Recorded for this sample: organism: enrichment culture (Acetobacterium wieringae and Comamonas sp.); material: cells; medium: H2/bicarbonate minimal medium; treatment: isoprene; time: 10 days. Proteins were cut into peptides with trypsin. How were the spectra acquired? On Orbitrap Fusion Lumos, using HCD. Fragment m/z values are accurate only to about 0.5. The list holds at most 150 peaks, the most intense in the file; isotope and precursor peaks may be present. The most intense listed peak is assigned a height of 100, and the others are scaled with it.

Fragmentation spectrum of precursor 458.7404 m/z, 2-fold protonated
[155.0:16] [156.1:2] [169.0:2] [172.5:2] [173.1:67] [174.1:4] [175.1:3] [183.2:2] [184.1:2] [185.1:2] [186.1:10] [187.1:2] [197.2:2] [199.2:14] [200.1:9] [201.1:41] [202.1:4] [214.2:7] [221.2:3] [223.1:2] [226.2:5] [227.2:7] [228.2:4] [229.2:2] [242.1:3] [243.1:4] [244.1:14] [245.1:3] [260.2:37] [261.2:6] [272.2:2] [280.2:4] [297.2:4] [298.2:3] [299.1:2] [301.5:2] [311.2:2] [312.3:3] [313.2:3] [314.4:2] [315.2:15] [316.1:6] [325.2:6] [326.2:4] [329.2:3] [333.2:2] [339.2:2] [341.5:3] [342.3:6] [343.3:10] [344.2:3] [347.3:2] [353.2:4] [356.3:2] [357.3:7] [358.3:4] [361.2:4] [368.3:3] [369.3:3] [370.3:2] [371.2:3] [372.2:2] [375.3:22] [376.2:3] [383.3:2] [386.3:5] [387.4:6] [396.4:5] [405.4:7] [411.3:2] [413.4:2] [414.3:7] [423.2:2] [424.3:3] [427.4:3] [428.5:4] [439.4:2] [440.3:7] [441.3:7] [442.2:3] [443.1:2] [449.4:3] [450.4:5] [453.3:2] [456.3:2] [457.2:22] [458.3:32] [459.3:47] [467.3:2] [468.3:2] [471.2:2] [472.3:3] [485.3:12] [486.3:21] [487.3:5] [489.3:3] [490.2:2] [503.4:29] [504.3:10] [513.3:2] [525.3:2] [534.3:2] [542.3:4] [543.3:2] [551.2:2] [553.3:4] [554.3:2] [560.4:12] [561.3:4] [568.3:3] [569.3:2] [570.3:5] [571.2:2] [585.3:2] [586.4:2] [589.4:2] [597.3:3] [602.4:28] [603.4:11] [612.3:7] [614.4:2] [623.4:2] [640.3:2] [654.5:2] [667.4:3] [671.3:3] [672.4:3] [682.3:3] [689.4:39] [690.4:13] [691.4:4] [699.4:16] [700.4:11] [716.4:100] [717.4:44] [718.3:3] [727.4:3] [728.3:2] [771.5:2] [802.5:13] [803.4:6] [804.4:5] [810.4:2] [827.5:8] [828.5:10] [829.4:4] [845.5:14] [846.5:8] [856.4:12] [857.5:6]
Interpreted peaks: y2 +IK = 260.2; y3 +D = 375.3; y4 +Q = 503.4; y5 +V = 602.4; y6 +N = 716.4; y7 +E = 845.5; b2 +AE = 201.1; b3 +N = 315.2; b4 +V = 414.3; b5 +Q = 542.3; y3-H2O = 357.3; y4-H2O = 485.3; y4-NH3 = 486.3; y6-NH3 = 699.4; y7-NH3 = 828.5; b2-H2O = 183.2; b3-H2O = 297.2; a2 = 173.1; y3 iso1 = 376.2; y4-NH3 iso1 = 487.3; y4 iso1 = 504.3; y5 iso1 = 603.4; y6 iso1 = 717.4; y7-NH3 iso1 = 829.4; y7 iso1 = 846.5
Match: AENVQDIK
Certainty: 99%
Mods: none | Error: +0.1 ppm | Share of listed intensity explained: 46% | Observed mass: 915.466 Da | Residues whose order the peaks leave open: I7-K8